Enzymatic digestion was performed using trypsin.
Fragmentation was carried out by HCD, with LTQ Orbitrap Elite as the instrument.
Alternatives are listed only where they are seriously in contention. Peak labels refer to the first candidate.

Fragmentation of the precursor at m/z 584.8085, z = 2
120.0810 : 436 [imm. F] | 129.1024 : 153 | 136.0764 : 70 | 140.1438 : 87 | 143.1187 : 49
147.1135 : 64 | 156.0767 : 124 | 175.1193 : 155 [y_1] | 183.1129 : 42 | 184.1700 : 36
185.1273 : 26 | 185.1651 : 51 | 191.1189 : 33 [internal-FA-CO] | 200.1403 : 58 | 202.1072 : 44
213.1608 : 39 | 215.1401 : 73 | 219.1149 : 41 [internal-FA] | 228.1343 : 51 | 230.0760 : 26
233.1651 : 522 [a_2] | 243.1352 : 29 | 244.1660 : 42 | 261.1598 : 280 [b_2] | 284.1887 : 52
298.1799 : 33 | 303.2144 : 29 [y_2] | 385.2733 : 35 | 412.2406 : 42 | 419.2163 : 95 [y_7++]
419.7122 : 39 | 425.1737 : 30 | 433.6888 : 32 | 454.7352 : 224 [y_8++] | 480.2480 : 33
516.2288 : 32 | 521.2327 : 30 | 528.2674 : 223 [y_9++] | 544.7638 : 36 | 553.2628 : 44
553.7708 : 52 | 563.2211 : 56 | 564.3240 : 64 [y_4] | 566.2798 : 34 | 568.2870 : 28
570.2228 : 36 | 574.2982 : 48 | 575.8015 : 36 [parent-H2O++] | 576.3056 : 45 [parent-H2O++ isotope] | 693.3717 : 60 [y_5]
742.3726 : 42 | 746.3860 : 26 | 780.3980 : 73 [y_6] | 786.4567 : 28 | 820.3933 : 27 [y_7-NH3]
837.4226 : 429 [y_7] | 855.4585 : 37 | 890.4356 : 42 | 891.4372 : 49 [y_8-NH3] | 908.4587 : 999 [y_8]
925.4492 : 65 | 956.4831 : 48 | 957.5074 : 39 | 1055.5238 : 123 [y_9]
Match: LFAGSENFKR [99%]
Chemical formula: C53H81N15O15
Calculated monoisotopic mass: 1167.6037 Da
Error: -1.0 ppm
Matched intensity: 65%
Cleavages seen: 8 of 9
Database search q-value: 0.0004